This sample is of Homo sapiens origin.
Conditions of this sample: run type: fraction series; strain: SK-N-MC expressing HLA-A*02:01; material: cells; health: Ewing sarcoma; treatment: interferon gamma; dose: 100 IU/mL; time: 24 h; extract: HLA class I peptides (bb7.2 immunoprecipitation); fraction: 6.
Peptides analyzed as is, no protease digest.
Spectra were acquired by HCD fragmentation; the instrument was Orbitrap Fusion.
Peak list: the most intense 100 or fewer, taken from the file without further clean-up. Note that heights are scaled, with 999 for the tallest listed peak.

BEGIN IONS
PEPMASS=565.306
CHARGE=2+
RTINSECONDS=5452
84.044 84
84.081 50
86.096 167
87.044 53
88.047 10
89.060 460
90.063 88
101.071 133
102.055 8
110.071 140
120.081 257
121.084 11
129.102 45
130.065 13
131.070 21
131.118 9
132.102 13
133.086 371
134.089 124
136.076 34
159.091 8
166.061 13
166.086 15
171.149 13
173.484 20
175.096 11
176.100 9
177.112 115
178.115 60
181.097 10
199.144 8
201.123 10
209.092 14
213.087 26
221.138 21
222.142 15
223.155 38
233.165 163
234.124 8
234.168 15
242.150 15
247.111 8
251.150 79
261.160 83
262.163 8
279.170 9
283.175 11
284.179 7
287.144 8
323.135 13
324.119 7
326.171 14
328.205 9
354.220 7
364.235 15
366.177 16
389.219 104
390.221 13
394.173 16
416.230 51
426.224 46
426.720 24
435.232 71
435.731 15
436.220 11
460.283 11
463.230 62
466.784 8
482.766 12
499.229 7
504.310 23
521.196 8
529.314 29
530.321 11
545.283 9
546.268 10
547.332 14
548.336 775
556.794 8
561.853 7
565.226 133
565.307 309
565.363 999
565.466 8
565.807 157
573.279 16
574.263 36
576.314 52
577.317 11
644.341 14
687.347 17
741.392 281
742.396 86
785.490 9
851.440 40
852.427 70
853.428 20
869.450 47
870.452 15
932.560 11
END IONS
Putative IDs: {"FLQPDIHLF": 0.99}
Modifications: none | Elemental formula: C56H80N12O13 | Theoretical neutral mass: 1128.5968 Da | Bonds covered: 7 of 8 | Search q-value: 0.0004 | Species: Homo sapiens | Residues whose order the peaks leave open: F1-L2
Peak assignments: 565.307 p 2+, 741.392 y6, 120.081 Imm-F, 86.096 Imm-L/I, 233.165 a2, 565.807 p 2+ isotope, 110.071 Imm-H, 101.071 Imm-Q, 389.219 b3, 742.396 y6 isotope, 84.044 Imm-Q-NH3, 261.160 b2, 435.232 y7 2+, 852.427 y7-NH3, 463.230 int PDIH, 576.314 int PDIHL, 416.230 y3, 869.450 y7, 426.224 b7 2+, 851.440 b7, 529.314 y4, 426.720 y7-NH3 2+, 853.428 y7-NH3 isotope, 366.177 int DIH, 234.168 a2 isotope, 870.452 y7 isotope, 435.731 y7 2+ isotope, 166.086 y1, 364.235 int IHL, 644.341 y5, 326.171 int PDI, 390.221 b3 isotope, 482.766 b8 2+, 121.084 Imm-F isotope, 577.317 int PDIHL isotope, 530.321 y4 isotope, 279.170 y2, 262.163 b2 isotope, 556.794 p-NH3 2+